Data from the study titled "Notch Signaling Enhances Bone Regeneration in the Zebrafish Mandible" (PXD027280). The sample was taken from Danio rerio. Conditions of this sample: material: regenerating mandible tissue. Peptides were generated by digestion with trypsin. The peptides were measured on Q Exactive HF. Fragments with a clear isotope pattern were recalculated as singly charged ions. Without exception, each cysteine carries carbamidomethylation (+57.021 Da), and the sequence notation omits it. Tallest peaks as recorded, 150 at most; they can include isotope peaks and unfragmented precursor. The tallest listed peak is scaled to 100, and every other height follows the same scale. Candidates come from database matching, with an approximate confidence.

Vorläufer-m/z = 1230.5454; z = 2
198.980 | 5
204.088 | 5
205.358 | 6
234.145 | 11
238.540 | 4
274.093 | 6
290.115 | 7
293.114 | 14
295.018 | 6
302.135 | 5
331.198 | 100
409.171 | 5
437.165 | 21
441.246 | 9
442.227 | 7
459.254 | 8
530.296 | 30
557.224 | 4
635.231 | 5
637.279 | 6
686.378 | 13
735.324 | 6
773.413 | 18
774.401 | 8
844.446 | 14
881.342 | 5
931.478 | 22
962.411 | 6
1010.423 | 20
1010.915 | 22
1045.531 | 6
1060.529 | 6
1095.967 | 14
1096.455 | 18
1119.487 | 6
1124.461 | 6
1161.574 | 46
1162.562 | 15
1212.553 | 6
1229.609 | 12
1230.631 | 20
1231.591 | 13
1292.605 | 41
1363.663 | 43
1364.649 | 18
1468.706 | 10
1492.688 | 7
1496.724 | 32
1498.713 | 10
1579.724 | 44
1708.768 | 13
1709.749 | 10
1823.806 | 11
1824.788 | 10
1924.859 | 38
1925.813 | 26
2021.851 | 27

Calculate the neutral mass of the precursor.
That works out to 2459.076 Da: (m/z − 1.00728) × 2.

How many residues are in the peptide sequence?
24 residues in total.

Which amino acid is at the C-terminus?
Lysine [K].

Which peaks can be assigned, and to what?
y(2) = 234.145, b(3)-H2O = 290.115, internal YE = 293.114, y(3) = 331.198, a(4) = 409.171, b(4) = 437.165, y(4)-H2O = 441.246, y(4)-NH3 = 442.227, y(4) = 459.254, y(5) = 530.296, b(6) = 637.279, y(7) = 686.378, y(8) = 773.413, y(9) = 844.446, b(8) = 881.342, y(10) = 931.478, y(11) = 1060.529, y(12) = 1161.574, y(13) = 1292.605, y(14) = 1363.663, y(15) = 1492.688, y(16) = 1579.724, y(17) = 1708.768, y(18) = 1823.806, y(19) = 1924.859

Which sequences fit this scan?
GSYEVTDESEAMTESASGVAQPSK (0.99)

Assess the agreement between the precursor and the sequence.
The deviation from the calculated m/z of 1230.5396 is +4.7 ppm.